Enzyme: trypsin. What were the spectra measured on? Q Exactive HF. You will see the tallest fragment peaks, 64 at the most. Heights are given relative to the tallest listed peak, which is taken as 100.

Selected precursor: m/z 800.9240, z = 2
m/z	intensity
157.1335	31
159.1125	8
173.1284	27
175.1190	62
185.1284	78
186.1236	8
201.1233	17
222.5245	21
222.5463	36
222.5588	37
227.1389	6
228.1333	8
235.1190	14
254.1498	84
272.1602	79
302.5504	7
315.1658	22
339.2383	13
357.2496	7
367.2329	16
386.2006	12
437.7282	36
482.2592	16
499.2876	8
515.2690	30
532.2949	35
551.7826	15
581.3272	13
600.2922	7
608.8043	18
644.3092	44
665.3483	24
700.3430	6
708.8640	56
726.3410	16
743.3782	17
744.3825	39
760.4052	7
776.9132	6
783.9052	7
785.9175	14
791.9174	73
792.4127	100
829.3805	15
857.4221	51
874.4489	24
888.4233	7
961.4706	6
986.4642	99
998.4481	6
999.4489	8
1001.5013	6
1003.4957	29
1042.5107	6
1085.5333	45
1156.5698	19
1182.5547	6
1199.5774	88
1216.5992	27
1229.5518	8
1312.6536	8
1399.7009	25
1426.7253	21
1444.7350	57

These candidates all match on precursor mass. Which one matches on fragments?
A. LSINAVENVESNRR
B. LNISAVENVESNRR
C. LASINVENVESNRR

Option C.

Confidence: 0.99
Fragment matches: 157.13 -> a2, 173.13 -> internal-SI-CO, 175.12 -> y1, 185.13 -> b2, 201.12 -> internal-SI, 228.13 -> internal-IN, 254.15 -> b3-H2O, 272.16 -> b3, 315.17 -> internal-SIN, 367.23 -> b4-H2O, 386.20 -> internal-ASIN, 437.73 -> y7++, 482.26 -> b5-NH3, 499.29 -> b5, 515.27 -> y4-NH3, 532.29 -> y4, 551.78 -> y9++, 581.33 -> b6-NH3, 600.29 -> y10-NH3++, 608.80 -> y10++, 644.31 -> y5-NH3, 665.35 -> y11++, 700.34 -> y12-NH3++, 708.86 -> y12++, 743.38 -> y6-NH3, 744.38 -> y13++, 760.41 -> y6, 791.92 -> p-H2O++, 792.41 -> p-NH3++, 857.42 -> y7-NH3, 874.45 -> y7, 986.46 -> y8-NH3, 1003.50 -> y8, 1085.53 -> y9-NH3, 1199.58 -> y10-NH3, 1216.60 -> y10, 1312.65 -> y11-NH3, 1399.70 -> y12-NH3, 1426.73 -> b13